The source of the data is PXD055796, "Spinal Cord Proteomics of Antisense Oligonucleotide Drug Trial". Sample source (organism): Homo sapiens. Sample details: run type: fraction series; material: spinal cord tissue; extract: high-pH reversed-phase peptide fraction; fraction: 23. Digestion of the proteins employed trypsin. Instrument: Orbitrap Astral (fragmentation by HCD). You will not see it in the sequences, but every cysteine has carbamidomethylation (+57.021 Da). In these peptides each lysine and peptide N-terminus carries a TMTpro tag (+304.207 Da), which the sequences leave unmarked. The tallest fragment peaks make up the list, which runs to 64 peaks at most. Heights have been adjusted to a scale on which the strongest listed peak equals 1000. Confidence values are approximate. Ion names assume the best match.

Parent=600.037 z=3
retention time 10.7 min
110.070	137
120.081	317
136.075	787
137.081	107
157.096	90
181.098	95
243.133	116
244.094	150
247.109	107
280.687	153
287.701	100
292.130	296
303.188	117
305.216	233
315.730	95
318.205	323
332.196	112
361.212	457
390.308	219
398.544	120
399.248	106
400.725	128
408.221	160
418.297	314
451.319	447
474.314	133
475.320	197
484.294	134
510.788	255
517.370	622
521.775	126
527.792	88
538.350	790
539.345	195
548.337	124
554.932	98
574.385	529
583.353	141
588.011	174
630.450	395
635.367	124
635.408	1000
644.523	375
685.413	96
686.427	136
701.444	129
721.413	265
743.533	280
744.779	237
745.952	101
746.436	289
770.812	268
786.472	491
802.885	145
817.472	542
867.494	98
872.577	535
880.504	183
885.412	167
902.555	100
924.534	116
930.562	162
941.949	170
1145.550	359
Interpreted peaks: 136.075 (imm Y); 305.216 (intact tag); 318.205 (y3^2); 418.297 (b1); 451.319 (y1); 517.370 (b2); 538.350 (y2); 630.450 (b3); 635.408 (y3); 743.533 (b4); 746.436 (y4-NH3); 872.577 (b5)
Match: IVILEYQPSK
ID confidence: 0.99
Mods: only the fixed ones | Monoisotopic mass: 1797.0897 Da | Share of listed intensity explained: 38% | Protein's organism: Homo sapiens | Order not shown by the fragments: Y6-Q7